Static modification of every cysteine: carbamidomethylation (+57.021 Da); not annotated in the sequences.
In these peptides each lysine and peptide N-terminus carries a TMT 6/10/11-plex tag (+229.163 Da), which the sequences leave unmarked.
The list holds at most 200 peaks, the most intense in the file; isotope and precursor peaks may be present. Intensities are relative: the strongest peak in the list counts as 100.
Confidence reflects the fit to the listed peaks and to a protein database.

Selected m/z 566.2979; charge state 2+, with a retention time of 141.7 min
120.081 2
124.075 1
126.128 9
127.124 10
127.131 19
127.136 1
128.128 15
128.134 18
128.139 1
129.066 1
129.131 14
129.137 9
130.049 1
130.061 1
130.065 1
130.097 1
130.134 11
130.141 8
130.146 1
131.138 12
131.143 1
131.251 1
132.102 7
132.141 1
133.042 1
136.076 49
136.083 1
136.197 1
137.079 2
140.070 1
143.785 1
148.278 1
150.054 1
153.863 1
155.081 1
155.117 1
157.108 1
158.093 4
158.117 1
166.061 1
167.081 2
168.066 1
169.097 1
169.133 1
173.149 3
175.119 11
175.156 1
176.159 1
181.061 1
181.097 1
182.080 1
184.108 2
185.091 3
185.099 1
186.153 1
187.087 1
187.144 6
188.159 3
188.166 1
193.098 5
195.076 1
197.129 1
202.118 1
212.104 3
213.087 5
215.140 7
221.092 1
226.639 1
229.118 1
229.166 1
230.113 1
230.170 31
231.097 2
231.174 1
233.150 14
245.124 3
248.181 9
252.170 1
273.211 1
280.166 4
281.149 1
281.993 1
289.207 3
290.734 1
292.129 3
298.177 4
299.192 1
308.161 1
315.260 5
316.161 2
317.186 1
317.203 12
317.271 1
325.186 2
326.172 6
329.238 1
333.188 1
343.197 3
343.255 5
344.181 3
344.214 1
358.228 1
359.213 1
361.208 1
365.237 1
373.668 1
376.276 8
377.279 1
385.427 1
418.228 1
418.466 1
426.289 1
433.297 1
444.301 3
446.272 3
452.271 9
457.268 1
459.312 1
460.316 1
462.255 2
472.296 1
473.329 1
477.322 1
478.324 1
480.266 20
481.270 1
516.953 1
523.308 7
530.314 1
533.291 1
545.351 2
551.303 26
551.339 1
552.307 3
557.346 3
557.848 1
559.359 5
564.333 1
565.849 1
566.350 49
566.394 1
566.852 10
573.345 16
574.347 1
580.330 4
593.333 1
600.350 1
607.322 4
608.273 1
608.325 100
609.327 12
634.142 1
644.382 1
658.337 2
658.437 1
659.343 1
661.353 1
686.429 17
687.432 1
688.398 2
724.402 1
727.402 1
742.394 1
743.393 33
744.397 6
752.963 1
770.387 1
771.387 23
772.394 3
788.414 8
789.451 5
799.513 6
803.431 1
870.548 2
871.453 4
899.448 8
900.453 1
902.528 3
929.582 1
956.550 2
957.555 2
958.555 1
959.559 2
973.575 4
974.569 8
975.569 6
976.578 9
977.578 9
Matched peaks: 132.102 = y1 +L | 233.150 = y2 +T | 361.208 = y3 +Q | 317.203 = b1 +S | 480.266 = b2 +Y | 551.303 = b3 +A | 608.325 = b4 +G | 771.387 = b5 +Y | 899.448 = b6 +Q | 215.140 = y2-H2O | 343.197 = y3-H2O | 344.181 = y3-NH3 | 462.255 = b2-H2O | 533.291 = b3-H2O | 289.207 = a1 | 452.271 = a2 | 523.308 = a3 | 580.330 = a4 | 743.393 = a5 | 871.453 = a6 | 129.066 = internal AG | 193.098 = internal GY-CO | 202.118 = internal QT-CO | 212.104 = internal QT-H2O | 221.092 = internal GY | 230.113 = internal QT | 292.129 = internal YQ | 136.076 = imm(Y) | 230.170 = intact tag | 126.128 = reporter | 127.124 = reporter | 127.131 = reporter | 127.136 = reporter | 128.128 = reporter | 128.134 = reporter | 128.139 = reporter | 129.131 = reporter | 129.137 = reporter | 130.134 = reporter | 130.141 = reporter | 130.146 = reporter | 131.138 = reporter | 131.143 = reporter | 137.079 = imm(Y) iso1 | 231.174 = intact tag iso1 | 481.270 = b2 iso1 | 552.307 = b3 iso1 | 609.327 = b4 iso1 | 744.397 = a5 iso1 | 772.394 = b5 iso1 | 900.453 = b6 iso1
Matches: {"SYAGYQTL": "almost certain"}
Calculated mass: 1130.5811 Da
Precursor mass error: +0.1 ppm
Share of listed intensity explained: 62%
Cleavages seen: 7 of 7
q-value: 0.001
Protein: Isoform LAMP-2B of Lysosome-associated membrane glycoprotein 2 (LAMP2, P13473-2)
Protein's organism: Homo sapiens
Stretches of unproven order: none

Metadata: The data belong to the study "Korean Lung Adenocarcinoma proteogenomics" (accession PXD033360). The specimen is from Homo sapiens. Recorded for this sample: material: lung tissue; clinical group: never-smoker lung adenocarcinoma without EGFR or ALK alteration; extract: tryptic peptides, high-pH reversed-phase fraction, global proteome; fraction: 11. enzyme=trypsin. Acquisition details: instrument Q Exactive, fragmentation HCD.